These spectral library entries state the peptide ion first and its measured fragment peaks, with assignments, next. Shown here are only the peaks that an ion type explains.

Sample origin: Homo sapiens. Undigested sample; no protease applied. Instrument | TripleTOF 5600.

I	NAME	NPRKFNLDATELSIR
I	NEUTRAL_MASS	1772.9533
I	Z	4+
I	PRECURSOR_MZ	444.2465
Product m/z | rel_int | Ion
102.056 | 6.1 | imm. E
120.081 | 1.5 | imm. F
173.128 | 5.2 | int(LS-CO)
175.119 | 8.1 | y1
201.123 | 3.4 | int(LS)
262.118 | 1.4 | int(FN)
271.175 | 3.2 | y2-NH3
288.203 | 12.9 | y2
358.209 | 2.7 | y3-NH3
368.206 | 3.3 | b3
375.235 | 100.0 | y3
467.251 | 2.5 | b12³⁺
470.308 | 3.3 | y4-H2O
488.319 | 61.1 | y4
496.264 | 1.7 | b13³⁺
520.275 | 2.0 | b9-NH3²⁺
599.357 | 7.7 | y5-H2O
617.355 | 11.2 | y5
643.372 | 1.9 | b5
700.382 | 1.5 | b12²⁺
757.417 | 2.0 | b6
842.496 | 3.6 | a7
853.474 | 2.8 | b7-NH3
870.491 | 1.8 | b7
968.511 | 2.3 | b8-NH3
985.527 | 2.9 | b8
1038.553 | 2.2 | b9-H2O
1056.544 | 14.5 | b9
1139.597 | 34.0 | b10-H2O
1268.639 | 20.2 | b11-H2O
1286.632 | 57.3 | b11
1399.728 | 4.1 | b12
Chance of being right: 99%

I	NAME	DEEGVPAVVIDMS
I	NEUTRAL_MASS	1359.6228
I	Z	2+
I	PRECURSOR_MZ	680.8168
Product m/z | rel_int | Ion
104.054 | 38.9 | imm. M
217.080 | 55.8 | a2
219.076 | 63.8 | y2-H2O
374.126 | 39.4 | b3
431.145 | 100.0 | b4
447.183 | 43.8 | y4-H2O
502.220 | 60.0 | a5
530.209 | 58.0 | b5
698.310 | 36.8 | b7
797.364 | 37.7 | b8
813.416 | 41.2 | y8-H2O
831.434 | 91.7 | y8
896.448 | 39.4 | b9
Chance of being right: 99%

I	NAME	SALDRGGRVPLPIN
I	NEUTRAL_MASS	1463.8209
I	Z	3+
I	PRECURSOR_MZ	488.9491
Product m/z | rel_int | Ion
131.083 | 3.0 | a2
133.062 | 24.8 | y1
159.077 | 1.9 | b2
183.149 | 4.6 | int(PL-CO)
211.144 | 3.0 | int(PL)
326.171 | 4.5 | y3-NH3
343.198 | 6.1 | y3
483.280 | 2.1 | precursor-NH3³⁺
543.291 | 2.1 | b5
796.408 | 5.5 | b8-NH3
813.432 | 10.2 | b8
884.505 | 3.0 | a9
895.472 | 7.4 | b9-NH3
912.499 | 5.2 | b9
981.562 | 1.4 | a10
992.529 | 2.6 | b10-NH3
1009.564 | 1.4 | b10
1061.632 | 1.3 | y10-NH3
1105.611 | 5.8 | b11-NH3
1122.624 | 99.4 | b11
1219.697 | 1.2 | b12
1289.737 | 6.1 | y12-NH3
1304.782 | 75.7 | a13
1332.777 | 100.0 | b13
1360.774 | 1.1 | y13-NH3
1377.783 | 1.4 | y13
1464.831 | 16.0 | precursor
Chance of being right: 99%